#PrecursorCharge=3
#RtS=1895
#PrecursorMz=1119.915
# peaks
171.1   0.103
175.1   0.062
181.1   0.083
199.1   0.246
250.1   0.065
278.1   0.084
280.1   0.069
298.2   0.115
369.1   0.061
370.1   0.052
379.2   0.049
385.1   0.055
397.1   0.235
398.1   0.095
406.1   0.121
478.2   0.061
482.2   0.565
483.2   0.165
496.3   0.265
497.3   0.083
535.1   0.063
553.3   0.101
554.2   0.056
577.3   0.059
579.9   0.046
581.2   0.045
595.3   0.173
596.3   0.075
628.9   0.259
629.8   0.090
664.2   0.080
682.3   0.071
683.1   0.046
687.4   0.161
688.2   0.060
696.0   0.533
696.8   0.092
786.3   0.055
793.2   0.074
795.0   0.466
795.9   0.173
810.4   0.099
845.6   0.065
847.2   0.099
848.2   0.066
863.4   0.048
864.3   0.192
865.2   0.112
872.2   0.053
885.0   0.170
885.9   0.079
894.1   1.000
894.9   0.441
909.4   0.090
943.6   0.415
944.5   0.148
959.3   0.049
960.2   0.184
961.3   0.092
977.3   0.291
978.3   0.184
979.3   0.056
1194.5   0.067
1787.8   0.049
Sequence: NYQEEEALPTVVVVPTPTPVGNNVQEAPPIR
Chance of being right: 99%
Calculated monoisotopic mass: 3356.7252 Da | Explained intensity: 59% | Cleavages seen: 21 of 30 | Taxon: Drosophila melanogaster | Measured neutral mass: 3356.723 Da
Peak labels: 175.1 -> y(1); 250.1 -> a(2); 278.1 -> b(2); 385.1 -> y(3); 406.1 -> b(3); 482.2 -> y(4); 483.2 -> y(4) M+1; 535.1 -> b(4); 553.3 -> y(5); 664.2 -> b(5); 682.3 -> y(6); 687.4 -> b(12)^2; 696.0 -> y(13)^2; 793.2 -> b(6); 795.0 -> y(15)^2; 810.4 -> y(7); 845.6 -> y(16)^2; 847.2 -> b(7)-17; 848.2 -> b(7)-17 M+1; 864.3 -> b(7); 865.2 -> b(7) M+1; 885.0 -> y(17)-18^2; 894.1 -> y(17)^2; 909.4 -> y(8); 943.6 -> y(18)^2; 959.3 -> b(8)-18; 977.3 -> b(8); 978.3 -> b(8) M+1; 1194.5 -> y(11)

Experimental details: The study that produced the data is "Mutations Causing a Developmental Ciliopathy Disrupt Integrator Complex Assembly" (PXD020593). Organisms in this study: Drosophila melanogaster and Homo sapiens. Cleavage enzyme: trypsin. Instrument: Orbitrap Fusion. Fragment m/z values are accurate only to about 0.5.